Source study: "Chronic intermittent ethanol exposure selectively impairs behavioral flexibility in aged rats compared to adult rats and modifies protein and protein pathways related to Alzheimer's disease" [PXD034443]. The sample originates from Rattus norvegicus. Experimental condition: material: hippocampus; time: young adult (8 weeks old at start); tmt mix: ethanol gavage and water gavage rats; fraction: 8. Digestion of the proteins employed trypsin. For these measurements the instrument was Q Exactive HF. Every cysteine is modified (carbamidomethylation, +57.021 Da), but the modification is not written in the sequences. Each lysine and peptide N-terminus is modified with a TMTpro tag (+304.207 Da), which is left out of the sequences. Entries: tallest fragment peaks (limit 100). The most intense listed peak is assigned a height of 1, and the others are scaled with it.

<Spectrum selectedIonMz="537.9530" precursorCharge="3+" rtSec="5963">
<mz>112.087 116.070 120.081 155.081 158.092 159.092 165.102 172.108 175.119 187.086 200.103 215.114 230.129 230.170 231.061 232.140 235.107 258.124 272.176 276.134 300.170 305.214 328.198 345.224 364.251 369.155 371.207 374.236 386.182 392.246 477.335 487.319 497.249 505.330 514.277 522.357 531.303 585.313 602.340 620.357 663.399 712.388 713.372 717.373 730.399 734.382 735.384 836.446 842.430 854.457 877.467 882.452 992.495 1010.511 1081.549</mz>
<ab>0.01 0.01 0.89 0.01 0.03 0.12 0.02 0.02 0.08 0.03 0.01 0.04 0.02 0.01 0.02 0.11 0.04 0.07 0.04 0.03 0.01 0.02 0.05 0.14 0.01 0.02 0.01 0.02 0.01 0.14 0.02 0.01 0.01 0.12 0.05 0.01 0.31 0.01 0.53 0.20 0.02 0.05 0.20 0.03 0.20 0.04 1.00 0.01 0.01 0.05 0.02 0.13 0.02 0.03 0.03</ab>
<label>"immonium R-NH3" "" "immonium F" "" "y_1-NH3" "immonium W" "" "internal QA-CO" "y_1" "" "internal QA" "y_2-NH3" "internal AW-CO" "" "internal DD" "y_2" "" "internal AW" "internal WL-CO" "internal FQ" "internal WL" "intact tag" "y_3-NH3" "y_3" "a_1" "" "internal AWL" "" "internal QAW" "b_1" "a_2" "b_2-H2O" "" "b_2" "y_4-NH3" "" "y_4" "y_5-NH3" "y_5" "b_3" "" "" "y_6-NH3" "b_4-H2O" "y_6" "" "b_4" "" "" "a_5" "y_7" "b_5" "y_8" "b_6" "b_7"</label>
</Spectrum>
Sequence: SLDDFQAWLGR
Assignment confidence: almost certain
Alternative assignments: none found
Modified residues: only the fixed ones; Calculated monoisotopic mass: 1610.8377 Da; Backbone bonds with an ion: 10 of 10; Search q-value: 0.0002; From protein: Spectrin beta chain, non-erythrocytic 2 (Sptbn2, Q9QWN8); Location: 1073-1083; Organism: Rattus norvegicus